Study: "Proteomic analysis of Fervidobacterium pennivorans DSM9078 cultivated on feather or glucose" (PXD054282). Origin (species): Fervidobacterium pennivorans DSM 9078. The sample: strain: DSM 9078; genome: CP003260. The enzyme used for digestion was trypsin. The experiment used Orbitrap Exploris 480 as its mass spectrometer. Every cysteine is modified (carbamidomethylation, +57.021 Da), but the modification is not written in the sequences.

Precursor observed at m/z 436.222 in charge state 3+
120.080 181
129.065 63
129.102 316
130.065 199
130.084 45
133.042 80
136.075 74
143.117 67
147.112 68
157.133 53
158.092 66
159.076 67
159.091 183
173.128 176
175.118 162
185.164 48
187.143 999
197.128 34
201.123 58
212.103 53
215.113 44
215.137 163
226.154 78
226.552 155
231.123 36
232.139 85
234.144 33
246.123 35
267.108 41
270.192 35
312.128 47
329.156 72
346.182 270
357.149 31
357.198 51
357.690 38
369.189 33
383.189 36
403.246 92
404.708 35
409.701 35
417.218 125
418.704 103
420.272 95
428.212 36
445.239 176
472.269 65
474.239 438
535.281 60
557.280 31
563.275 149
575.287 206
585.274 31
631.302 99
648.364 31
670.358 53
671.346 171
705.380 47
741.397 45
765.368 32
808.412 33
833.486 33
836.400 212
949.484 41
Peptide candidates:
* RVFCIGEPNSK | 0.80
Peak identities: 129.10 y1-H2O, 120.08 b2-NH3++, 445.24 y4, 563.28 b4, 631.30 y6, 403.25 b3, 133.04 Imm-C(cam), 147.11 y1, 535.28 a4, 130.08 y1-NH3, 428.21 y4-NH3, 234.14 y2